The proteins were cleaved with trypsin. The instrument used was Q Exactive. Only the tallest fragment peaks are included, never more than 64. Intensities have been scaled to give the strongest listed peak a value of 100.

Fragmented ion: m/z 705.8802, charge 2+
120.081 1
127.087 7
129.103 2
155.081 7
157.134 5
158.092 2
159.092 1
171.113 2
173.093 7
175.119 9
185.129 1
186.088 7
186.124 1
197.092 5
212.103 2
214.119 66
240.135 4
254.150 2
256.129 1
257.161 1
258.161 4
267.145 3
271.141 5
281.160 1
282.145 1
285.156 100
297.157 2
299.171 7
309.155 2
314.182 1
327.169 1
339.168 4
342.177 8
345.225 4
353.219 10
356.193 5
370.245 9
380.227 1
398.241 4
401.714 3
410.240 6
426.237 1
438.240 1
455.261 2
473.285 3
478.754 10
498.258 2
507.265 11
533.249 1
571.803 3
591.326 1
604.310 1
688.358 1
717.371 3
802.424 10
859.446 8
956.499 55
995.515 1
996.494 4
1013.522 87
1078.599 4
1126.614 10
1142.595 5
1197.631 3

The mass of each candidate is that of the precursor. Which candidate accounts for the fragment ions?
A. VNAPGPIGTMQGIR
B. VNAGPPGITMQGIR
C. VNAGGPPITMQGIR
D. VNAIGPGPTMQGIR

Which one? D, VNAIGPGPTMQGIR.

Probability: 99%
What each peak is: 285.156 b3 | 1013.522 y10 | 214.119 b2 | 956.499 y9 | 507.265 y10++ | 478.754 y9++ | 802.424 y7 | 1126.614 y11 | 175.119 y1 | 370.245 a4 | 859.446 y8 | 186.088 internal-NA | 155.081 internal-GP | 127.087 internal-GP-CO | 299.171 internal-NAI | 197.092 b2-NH3 | 157.134 internal-AI-CO | 356.193 internal-NAIG | 345.225 y3 | 996.494 y10-NH3 | 398.241 b4 | 473.285 y4 | 267.145 b3-H2O | 1197.631 y12 | 401.714 y7++ | 158.092 y1-NH3 | 498.258 y10-H2O++ | 309.155 internal-GPGP | 171.113 internal-IG | 455.261 b5 | 212.103 internal-GPG | 185.129 internal-AI | 995.515 y10-H2O | 186.124 a2 | 257.161 a3 | 256.129 internal-GPT | 380.227 b4-H2O | 591.326 b7-H2O